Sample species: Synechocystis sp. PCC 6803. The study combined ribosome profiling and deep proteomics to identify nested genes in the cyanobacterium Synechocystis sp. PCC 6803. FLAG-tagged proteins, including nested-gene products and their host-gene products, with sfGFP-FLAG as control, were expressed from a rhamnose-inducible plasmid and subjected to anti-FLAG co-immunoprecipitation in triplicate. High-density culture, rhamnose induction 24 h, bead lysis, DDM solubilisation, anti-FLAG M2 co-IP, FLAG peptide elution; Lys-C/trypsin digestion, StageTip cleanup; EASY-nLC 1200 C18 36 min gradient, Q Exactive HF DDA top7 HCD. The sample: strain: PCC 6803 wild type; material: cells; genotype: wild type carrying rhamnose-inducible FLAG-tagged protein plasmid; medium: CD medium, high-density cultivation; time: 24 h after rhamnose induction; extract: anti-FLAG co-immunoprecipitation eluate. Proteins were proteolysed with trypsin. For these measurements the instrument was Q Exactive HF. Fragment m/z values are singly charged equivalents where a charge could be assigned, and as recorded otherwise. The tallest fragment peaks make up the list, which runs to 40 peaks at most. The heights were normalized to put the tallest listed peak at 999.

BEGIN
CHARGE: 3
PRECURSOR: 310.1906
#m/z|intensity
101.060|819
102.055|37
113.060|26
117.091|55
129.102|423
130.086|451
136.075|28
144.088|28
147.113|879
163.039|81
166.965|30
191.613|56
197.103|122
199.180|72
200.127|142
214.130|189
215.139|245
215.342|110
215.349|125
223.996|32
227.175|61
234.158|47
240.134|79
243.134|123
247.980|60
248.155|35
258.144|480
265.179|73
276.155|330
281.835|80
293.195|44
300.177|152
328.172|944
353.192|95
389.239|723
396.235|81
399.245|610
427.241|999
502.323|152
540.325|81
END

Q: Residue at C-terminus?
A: K = lysine.

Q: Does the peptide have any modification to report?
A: None to report.

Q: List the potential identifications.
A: GRNVLLEK - almost certain

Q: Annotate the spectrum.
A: 102.055 -> immonium E; 129.102 -> y1-H2O; 130.086 -> y1-NH3; 147.113 -> y1; 197.103 -> b2-NH3; 199.180 -> internal LL-CO; 214.130 -> b2; 215.139 -> internal LE-CO; 227.175 -> internal LL; 243.134 -> internal LE; 258.144 -> y2-H2O; 276.155 -> y2; 300.177 -> a3; 328.172 -> b3; 389.239 -> y3; 399.245 -> a4; 427.241 -> b4; 502.323 -> y4; 540.325 -> b5